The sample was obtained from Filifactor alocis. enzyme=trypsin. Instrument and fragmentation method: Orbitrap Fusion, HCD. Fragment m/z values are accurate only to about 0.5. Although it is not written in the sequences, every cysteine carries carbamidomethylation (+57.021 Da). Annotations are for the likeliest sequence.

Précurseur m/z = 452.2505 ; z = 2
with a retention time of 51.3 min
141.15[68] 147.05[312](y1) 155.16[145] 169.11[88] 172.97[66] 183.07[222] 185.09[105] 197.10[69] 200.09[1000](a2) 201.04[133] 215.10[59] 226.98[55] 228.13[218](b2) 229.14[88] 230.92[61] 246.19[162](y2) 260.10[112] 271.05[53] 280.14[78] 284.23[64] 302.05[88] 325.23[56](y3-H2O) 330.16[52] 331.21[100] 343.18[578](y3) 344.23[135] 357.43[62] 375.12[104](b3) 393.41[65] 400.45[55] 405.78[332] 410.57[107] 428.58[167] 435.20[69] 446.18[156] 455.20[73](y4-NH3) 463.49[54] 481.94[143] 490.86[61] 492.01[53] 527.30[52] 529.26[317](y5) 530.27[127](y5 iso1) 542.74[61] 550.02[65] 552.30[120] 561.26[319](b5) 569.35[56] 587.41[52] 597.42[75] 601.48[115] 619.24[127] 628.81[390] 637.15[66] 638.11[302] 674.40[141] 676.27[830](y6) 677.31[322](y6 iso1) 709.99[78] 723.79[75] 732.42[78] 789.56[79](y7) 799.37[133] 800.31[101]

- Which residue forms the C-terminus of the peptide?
  Lysine, i.e. K.

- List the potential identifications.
  1. NLFGEPVK (confidence 99%)

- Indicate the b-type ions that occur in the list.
  b2, b3 and b5.

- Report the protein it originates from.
  Pyruvate:ferredoxin oxidoreductase (nifJ, E8RK87), residues 43 to 50.

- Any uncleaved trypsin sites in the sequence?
  None present.

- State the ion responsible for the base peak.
  That peak, m/z 200.09, is a2: the first 2 residues (NL), charge 1+, minus CO.